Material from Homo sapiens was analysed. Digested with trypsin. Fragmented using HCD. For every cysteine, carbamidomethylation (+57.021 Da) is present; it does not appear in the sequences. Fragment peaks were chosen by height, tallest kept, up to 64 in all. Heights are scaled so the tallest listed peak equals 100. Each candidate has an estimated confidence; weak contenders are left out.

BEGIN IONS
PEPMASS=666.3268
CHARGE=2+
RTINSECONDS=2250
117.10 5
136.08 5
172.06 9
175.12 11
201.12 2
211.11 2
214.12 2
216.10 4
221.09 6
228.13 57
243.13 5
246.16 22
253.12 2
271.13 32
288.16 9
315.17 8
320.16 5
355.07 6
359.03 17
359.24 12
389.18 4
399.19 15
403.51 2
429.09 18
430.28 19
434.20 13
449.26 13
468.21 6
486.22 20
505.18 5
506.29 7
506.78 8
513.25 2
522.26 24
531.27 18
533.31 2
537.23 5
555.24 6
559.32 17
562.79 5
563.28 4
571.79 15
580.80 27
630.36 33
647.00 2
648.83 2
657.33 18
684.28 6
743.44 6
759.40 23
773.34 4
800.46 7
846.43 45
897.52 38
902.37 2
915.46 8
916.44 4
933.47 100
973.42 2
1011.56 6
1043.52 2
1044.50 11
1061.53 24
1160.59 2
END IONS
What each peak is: y1 +R at 175.12, y2 +A at 246.16, y3 +L at 359.24, y4 +A at 430.28, y5 +E at 559.32, y6 +A at 630.36, y7 +E at 759.40, y8 +S at 846.43, y9 +S at 933.47, y10 +Q at 1061.53, y10^2 at 531.27, y11 +V at 1160.59, y11^2 at 580.80, b1 +(ac)-E at 172.06, b2 +V at 271.13, b3 +Q at 399.19, b4 +S at 486.22, b7 +SEA at 773.34, b8 +E at 902.37, b9 +A at 973.42, y9-18 at 915.46, y9-17 at 916.44, y10-18 at 1043.52, y10-17 at 1044.50, y10-18^2 at 522.26, y11-18^2 at 571.79, b2-18 at 253.12, b4-18 at 468.21, b5-18 at 555.24, b6-18 at 684.28, a2 at 243.13, precursor-18^2 at 657.33, internal QS at 216.10, internal VQ at 228.13, internal VQS at 315.17
Best match: (ac)-EVQSSEAEALAR [99%]
PTMs: acetylation on the N-terminus
Calculated monoisotopic mass: 1330.6365 Da
Mass error: +1.9 ppm
Intensity explained: 75%
Source protein: GTP-binding protein Di-Ras2 (DIRAS2, Q96HU8)
Residues: 130-141
Protein's organism: Homo sapiens
Measured neutral mass: 1330.639 Da
Order not shown by the fragments: none